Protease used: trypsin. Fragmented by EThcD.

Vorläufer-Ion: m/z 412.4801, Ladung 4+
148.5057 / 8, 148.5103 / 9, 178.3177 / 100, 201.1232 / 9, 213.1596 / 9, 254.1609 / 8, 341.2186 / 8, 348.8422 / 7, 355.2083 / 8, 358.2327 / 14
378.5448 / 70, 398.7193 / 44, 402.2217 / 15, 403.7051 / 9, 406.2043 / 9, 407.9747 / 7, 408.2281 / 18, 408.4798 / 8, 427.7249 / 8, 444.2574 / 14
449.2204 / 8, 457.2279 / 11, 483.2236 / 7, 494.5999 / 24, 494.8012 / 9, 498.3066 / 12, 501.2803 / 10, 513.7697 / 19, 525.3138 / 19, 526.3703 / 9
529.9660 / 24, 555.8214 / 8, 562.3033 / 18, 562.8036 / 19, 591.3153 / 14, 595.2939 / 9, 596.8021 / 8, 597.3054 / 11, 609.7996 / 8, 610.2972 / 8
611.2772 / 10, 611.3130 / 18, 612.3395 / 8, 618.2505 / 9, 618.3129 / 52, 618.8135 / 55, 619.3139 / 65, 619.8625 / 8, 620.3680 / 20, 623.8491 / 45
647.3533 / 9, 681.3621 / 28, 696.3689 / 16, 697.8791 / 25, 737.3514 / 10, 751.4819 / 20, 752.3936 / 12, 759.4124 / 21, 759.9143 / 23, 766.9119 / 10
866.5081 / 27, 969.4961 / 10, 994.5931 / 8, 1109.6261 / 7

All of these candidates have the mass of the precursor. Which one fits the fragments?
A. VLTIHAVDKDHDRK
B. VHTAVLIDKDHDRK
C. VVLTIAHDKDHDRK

B, VHTAVLIDKDHDRK.

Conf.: 99%
Ion assignments:
254.1609 c2
355.2083 c3
402.2217 z3
407.9747 precursor-H2O++++
408.2281 z10+++
449.2204 z7++
457.2279 y7++
513.7697 y8++
525.3138 c5
562.3033 z9++
562.8036 z9++ isotope
623.8491 c11++
647.3533 z11++
681.3621 c12++
697.8791 z12++
751.4819 c7
759.4124 c13++
759.9143 c13++ isotope
866.5081 c8
1109.6261 c10